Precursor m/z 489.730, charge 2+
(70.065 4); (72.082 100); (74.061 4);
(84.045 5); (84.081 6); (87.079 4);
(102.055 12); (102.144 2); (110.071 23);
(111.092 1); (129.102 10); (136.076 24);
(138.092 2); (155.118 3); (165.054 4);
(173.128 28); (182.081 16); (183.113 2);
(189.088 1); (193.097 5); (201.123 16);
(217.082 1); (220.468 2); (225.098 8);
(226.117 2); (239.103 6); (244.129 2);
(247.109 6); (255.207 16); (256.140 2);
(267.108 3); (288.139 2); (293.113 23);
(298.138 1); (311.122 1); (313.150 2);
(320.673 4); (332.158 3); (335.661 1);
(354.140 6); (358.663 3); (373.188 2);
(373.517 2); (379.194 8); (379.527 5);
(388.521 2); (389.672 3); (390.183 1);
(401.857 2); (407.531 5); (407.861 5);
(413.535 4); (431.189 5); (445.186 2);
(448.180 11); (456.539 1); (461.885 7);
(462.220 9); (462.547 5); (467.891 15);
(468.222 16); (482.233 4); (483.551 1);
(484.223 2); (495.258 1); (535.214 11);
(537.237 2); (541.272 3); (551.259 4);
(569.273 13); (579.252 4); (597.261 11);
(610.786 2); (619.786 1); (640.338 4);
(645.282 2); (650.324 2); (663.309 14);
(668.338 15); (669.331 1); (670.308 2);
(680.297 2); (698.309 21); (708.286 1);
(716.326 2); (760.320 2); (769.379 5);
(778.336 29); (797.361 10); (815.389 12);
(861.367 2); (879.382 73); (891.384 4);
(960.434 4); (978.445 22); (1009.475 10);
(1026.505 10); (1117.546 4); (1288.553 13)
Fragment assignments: immonium V at 72.082, immonium T at 74.061, immonium E-H2O at 84.045, immonium K-NH3 at 84.081, immonium E at 102.055, immonium H at 110.071, immonium Y at 136.076, a2 at 173.128, y1 at 182.081, b2-H2O at 183.113, int(TD-CO) at 189.088, b2 at 201.123, int(TD) at 217.082, int(SH) at 225.098, int(DK) at 244.129, int(HE) at 267.108, y2-H2O at 293.113, b3-H2O at 298.138, y2 at 311.122, y5++ at 332.158, int(SHE) at 354.140, y6++ at 389.672, b7-H2O++ at 390.183, y7-H2O++ at 431.189, y3 at 448.180, int(DKSH) at 468.222, int(KSHE) at 482.233, y4 at 535.214, a6 at 640.338, b6-H2O at 650.324, y5 at 663.309, b6 at 668.338, y6-H2O at 760.320, y6 at 778.336, y7-H2O at 861.367, y7 at 879.382, p at 978.445
Call: VTDKSHEY
Chance of being right: 99%
Mods: none; Theoretical neutral mass: 977.4454 Da; Matched intensity: 62%; Bonds covered: 7 of 7; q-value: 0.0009; Measured neutral mass: 977.445 Da

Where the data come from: Species: Homo sapiens. The sample: extract: MHC class I immunoprecipitated peptides. Take into account that no protease digestion was applied to these peptides. The peptides were measured on orbitrap.